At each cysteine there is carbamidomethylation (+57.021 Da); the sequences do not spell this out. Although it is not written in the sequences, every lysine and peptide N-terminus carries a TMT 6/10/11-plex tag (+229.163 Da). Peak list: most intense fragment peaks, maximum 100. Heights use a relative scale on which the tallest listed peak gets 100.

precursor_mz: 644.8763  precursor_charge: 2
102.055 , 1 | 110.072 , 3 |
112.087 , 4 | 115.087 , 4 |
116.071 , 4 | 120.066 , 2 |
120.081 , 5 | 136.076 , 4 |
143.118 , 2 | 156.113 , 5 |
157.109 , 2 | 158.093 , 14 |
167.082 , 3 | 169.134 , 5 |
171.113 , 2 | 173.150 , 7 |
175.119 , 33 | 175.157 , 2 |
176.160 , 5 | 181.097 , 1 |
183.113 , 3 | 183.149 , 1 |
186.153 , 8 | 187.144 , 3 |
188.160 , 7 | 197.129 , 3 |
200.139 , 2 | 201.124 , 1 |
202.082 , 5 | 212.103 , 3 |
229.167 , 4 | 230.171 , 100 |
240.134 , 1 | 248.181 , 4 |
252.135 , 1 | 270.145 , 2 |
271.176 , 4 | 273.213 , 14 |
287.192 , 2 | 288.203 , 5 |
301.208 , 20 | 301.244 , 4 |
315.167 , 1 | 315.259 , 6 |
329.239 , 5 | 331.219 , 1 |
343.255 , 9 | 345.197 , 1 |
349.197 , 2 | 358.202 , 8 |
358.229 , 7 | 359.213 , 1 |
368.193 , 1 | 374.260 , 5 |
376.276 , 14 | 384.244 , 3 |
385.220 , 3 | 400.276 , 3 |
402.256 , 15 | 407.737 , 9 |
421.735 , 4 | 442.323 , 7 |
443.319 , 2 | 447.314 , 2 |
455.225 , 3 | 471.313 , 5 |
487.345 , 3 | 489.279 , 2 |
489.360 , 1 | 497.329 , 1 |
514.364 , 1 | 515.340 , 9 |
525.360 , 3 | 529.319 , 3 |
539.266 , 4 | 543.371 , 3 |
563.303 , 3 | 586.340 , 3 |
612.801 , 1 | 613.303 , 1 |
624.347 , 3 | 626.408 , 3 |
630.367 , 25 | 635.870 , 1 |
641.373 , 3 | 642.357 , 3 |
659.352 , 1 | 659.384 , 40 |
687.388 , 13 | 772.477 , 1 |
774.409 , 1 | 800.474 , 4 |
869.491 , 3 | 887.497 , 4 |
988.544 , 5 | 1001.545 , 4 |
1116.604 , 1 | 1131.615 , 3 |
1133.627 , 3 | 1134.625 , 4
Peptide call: ATIDGLSNLR (99%)
PTMs: only the fixed ones
Elemental formula: C52[13C]4H98N15[15N]O18
Calculated monoisotopic mass: 1287.7350 Da
Error: +2.4 ppm
Share of listed intensity explained: 61%
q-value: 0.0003
Protein match: Small ribosomal subunit protein uS5c (rps5, Q4G352)
Organism: Emiliania huxleyi
Residues whose order the peaks leave open: none
Assigned peaks:
- 112.087: imm(R-NH3)
- 143.118: internal-GL-CO
- 157.109: y1-H2O
- 158.093: y1-NH3
- 171.113: internal-GL
- 175.119: y1
- 183.113: internal-LS-H2O
- 201.124: internal-LS
- 202.082: internal-SN
- 230.171: whole tag
- 271.176: y2-NH3
- 273.213: a1
- 288.203: y2
- 301.208: b1
- 315.167: internal-LSN
- 374.260: a2
- 384.244: b2-H2O
- 385.220: y3-NH3
- 402.256: b2
- 487.345: a3
- 489.279: y4
- 497.329: b3-H2O
- 515.340: b3
- 630.367: b4
- 635.870: precursor-H2O 2+
- 641.373: y6-H2O
- 642.357: y6-NH3
- 659.384: y6
- 687.388: b5
- 772.477: a6
- 774.409: y7
- 800.474: b6
- 869.491: b7-H2O
- 887.497: b7
- 988.544: y9
- 1001.545: b8

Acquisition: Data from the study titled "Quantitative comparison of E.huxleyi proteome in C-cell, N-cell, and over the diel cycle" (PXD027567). The origin of the sample is Emiliania huxleyi. enzyme=trypsin. Spectra were acquired by HCD fragmentation; the instrument was Q Exactive HF.